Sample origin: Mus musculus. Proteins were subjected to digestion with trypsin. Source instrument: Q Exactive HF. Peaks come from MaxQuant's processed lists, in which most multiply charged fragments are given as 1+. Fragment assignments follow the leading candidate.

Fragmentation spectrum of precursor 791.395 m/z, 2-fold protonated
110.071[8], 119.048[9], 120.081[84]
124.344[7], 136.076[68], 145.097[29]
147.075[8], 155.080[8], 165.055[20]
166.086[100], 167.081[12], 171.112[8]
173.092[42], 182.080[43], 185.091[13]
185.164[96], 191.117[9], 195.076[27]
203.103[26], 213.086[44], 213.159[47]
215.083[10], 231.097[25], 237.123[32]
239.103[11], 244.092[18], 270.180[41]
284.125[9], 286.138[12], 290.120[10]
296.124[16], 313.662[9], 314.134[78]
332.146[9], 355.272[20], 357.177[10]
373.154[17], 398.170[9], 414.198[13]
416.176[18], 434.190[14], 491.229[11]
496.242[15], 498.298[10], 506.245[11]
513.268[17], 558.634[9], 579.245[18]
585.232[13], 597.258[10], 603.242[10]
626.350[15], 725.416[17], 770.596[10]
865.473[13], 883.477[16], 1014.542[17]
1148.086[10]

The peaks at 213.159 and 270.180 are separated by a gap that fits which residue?
The step is 57.021; glycine (G) has residue mass 57.021 and matches it.

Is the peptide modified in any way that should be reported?
No.

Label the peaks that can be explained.
166.086,y1
237.123,y2
213.159,b2
270.180,b3
626.350,b6
725.416,b7
883.477,b9
865.473,b9-H2O
185.164,a2
286.138,internal GLD
314.134,internal TET-H2O
332.146,internal TET
357.177,internal LDQ
414.198,internal GLDQ
120.081,imm(F)

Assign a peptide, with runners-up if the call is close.
IVGLDQVTGMTETAF, 99%

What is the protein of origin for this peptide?
Myosin-10 (Myh10, Q61879), residues 625 to 639.

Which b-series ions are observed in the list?
b2, b3, b6, b7 and b9.

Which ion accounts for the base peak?
m/z 166.086: y1, the last residue (F), charge 1+.

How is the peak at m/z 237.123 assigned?
The signal at m/z 237.123 corresponds to y2, namely the last 2 residues (AF), charge 1+.